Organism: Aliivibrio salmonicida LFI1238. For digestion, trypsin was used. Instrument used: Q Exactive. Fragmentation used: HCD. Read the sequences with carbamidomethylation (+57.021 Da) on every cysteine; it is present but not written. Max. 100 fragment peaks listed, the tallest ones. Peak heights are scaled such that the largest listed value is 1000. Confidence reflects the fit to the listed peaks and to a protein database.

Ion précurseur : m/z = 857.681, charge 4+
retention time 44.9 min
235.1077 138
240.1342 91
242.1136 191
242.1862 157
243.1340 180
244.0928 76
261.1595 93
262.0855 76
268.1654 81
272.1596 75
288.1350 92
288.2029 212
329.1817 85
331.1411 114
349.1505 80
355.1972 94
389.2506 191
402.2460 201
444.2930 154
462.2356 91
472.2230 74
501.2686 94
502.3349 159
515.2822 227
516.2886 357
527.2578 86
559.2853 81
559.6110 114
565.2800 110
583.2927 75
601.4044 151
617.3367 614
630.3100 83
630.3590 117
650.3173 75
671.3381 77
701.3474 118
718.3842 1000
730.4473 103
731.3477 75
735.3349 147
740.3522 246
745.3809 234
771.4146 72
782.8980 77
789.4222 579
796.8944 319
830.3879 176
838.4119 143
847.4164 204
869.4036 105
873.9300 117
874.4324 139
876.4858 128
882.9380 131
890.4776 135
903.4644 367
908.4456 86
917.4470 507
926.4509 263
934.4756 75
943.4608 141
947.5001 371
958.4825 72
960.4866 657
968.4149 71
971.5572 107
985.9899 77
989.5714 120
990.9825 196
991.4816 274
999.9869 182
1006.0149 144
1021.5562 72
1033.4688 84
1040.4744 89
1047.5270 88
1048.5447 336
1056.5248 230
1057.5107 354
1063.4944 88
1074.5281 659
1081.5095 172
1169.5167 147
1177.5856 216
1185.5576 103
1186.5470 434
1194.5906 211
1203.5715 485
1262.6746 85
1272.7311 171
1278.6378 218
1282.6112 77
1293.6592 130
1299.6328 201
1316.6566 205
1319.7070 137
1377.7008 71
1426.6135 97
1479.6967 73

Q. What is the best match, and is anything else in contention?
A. IKGSDEAEKTDFSALTASFLLENGNATTNNIR (confidence 99%)

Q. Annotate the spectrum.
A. [(288.2029, "y2 +IR"), (402.2460, "y3 +N"), (516.2886, "y4 +N"), (617.3367, "y5 +T"), (718.3842, "y6 +T"), (789.4222, "y7 +A"), (903.4644, "y8 +N"), (960.4866, "y9 +G"), (1074.5281, "y10 +N"), (1203.5715, "y11 +E"), (1316.6566, "y12 +L"), (242.1862, "b2 +IK"), (501.2686, "b5 +GSD"), (630.3100, "b6 +E"), (701.3474, "b7 +A"), (830.3879, "b8 +E"), (958.4825, "b9 +K"), (1479.6967, "b14"), (740.3522, "b14++"), (796.8944, "b15++ +L"), (847.4164, "b16++ +T"), (565.2800, "b16+++"), (882.9380, "b17++ +A"), (926.4509, "b18++ +S"), (999.9869, "b19++ +F"), (1056.5248, "b20++ +L"), (1177.5856, "b22++ +LE"), (771.4146, "y7-H2O"), (943.4608, "y9-NH3"), (1057.5107, "y10-NH3"), (1185.5576, "y11-H2O"), (1186.5470, "y11-NH3"), (1299.6328, "y12-NH3"), (650.3173, "y12-NH3++"), (731.3477, "b14-H2O++"), (838.4119, "b16-H2O++"), (873.9300, "b17-H2O++"), (917.4470, "b18-H2O++"), (990.9825, "b19-H2O++"), (991.4816, "b19-NH3++"), (1047.5270, "b20-H2O++"), (235.1077, "int. FS"), (243.1340, "int. LE"), (244.0928, "int. EN"), (261.1595, "int. FL"), (272.1596, "int. SAL"), (329.1817, "int. AEK"), (874.4324, "b17-H2O++ isotope")]